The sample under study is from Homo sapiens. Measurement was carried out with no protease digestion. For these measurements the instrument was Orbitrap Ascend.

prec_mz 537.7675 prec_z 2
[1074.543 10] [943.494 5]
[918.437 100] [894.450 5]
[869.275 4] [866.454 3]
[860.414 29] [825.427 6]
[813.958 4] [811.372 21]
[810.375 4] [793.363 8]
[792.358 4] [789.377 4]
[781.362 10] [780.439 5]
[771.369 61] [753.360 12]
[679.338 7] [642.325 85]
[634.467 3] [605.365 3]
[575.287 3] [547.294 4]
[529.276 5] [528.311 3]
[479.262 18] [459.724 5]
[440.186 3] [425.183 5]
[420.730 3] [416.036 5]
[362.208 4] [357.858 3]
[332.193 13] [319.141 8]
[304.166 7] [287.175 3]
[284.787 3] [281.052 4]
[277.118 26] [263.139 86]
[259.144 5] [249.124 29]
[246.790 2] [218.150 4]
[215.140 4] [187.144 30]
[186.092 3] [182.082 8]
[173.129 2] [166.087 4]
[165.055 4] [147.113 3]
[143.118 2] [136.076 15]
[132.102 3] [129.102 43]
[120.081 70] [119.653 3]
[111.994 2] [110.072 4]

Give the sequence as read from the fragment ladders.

The precursor at m/z 537.7675, charge 2+, has a neutral mass of 1073.520 Da.

Here is the y series, read from the C-terminus and starting from water plus a proton (19.018):
y1 147.113: +128.095 = K
y2 218.150: +71.037 = A
y3 332.193: +114.043 = N
y4 479.262: +147.069 = F
y5 642.325: +163.063 = Y
y6 771.369: +129.044 = E
y7 918.437: +147.068 = F
Step from the final y ion to the whole peptide (MH+): 156.09 = possibly R, or G + V

What the steps support is (156.09 Da)FEYFNAK; they leave the rest open.

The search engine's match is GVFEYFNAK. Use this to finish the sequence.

GV accounts for the 156.09 gap (calc. 156.090).
Peptide mass: 1073.518 Da (calculated).

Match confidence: 99%
Interpreted peaks: immonium F (120.081), a(2) (129.102), immonium Y (136.076), y(1) (147.113), y(2) (218.150), int(FE-CO) (249.124), int(FE) (277.118), b(3) (304.166), y(3) (332.193), int(YFN) (425.183), int(FEY) (440.186), y(7)²⁺ (459.724), y(4) (479.262), y(5) (642.325), y(6)-H2O (753.360), y(6) (771.369), y(7) (918.437)